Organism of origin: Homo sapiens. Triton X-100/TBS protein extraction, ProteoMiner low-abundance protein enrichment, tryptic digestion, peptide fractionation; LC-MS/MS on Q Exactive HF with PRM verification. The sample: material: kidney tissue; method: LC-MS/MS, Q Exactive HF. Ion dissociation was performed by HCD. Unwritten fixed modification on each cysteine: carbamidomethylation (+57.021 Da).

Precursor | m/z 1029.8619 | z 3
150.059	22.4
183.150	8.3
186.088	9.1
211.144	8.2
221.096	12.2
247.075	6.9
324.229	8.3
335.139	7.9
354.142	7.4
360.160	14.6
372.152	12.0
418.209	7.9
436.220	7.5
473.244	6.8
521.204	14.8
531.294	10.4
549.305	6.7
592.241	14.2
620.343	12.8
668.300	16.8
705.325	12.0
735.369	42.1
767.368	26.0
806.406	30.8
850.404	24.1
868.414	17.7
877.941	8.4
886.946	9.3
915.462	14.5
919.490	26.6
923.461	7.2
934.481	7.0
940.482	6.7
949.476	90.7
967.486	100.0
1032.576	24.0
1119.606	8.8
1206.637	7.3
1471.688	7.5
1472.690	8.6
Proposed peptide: DGTGSHLVTVPPGPSLADALISSPILAGEGGAM
Certainty: probable, 90%
Calculated monoisotopic mass: 3086.5594 Da | Precursor error: +1.4 ppm | Backbone bonds with an ion: 12 of 32 | From protein: 26S proteasome non-ATPase regulatory subunit 4 (PSMD4, P55036) | Stretches of unproven order: D1-L7, P11-A19, L20-S23, P24-I25, G28-E29
Matched peaks: 150.059 y1 | 183.150 int(PI-CO) | 186.088 int(GGA) | 211.144 int(PI) | 221.096 y2 | 324.229 int(PIL) | 335.139 y4 | 436.220 int(PPGPS) | 521.204 y6 | 549.305 int(PPGPSL) | 592.241 y7 | 668.300 b7 | 705.325 y8 | 767.368 b8 | 850.404 b9-H2O | 868.414 b9 | 877.941 b19-H2O(2+) | 886.946 b19(2+) | 915.462 y10 | 934.481 b20-H2O(2+) | 949.476 b10-H2O | 967.486 b10